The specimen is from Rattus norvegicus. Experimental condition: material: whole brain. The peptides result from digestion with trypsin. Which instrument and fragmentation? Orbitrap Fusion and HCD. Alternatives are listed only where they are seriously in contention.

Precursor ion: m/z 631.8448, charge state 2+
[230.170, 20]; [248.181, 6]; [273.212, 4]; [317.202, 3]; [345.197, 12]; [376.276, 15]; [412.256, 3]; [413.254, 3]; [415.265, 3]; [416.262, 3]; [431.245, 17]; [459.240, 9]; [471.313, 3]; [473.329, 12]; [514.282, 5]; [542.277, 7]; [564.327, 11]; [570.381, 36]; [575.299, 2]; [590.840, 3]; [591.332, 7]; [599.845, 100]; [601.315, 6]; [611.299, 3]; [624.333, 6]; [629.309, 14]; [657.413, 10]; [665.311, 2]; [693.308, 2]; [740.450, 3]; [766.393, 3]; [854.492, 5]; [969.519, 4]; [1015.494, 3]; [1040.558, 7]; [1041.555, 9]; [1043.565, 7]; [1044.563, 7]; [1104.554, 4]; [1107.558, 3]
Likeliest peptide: [TMT6plex]-DNM[Oxidation]SPPK[TMT6plex], 99%
PTMs: a TMT 6/10/11-plex tag on the N-terminus, oxidation on M3 and a TMT 6/10/11-plex tag on K7
Calculated monoisotopic mass: 1261.6742 Da
Share of listed intensity explained: 70%
Bond coverage: 6 of 6
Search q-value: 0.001
Observed mass: 1261.675 Da
Ions assigned: y1 (376.276), y2 (473.329), y3 (570.381), y4 (657.413), b1 (345.197), b2 (459.240), b4 (693.308), y5-CH4SO (740.450), y6-CH4SO (854.492), b3-CH4SO (542.277), b4-CH4SO (629.309), a1 (317.202), a2 (431.245), a4 (665.311), precursor-CH4SO^2+ (599.845), whole tag (230.170)